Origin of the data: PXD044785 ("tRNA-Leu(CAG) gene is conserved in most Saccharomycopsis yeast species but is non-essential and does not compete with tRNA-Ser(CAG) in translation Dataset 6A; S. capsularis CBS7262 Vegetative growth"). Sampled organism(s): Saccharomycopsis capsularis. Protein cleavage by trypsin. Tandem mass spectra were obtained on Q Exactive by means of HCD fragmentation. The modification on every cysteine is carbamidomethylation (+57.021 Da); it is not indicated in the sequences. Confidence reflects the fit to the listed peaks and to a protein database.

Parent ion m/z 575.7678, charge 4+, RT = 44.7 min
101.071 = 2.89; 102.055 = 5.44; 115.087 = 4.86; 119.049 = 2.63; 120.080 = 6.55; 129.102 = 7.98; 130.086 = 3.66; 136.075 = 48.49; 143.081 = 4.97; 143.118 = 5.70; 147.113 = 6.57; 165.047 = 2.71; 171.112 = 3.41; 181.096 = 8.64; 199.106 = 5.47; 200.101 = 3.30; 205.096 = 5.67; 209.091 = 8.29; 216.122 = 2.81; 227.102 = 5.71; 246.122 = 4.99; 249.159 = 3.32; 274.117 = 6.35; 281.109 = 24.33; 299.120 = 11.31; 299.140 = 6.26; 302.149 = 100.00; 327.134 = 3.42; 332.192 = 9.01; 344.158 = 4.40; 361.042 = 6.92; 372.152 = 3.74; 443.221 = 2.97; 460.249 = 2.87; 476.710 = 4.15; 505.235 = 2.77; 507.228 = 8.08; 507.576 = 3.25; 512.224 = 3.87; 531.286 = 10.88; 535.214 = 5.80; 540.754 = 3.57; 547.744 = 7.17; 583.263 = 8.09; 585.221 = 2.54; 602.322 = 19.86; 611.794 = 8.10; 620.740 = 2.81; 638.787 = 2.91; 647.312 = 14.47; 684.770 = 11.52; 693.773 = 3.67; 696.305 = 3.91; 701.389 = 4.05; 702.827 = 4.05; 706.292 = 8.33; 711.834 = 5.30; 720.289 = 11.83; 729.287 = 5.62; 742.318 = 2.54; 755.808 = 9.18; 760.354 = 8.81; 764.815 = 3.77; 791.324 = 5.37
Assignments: -
Peptide: no confident match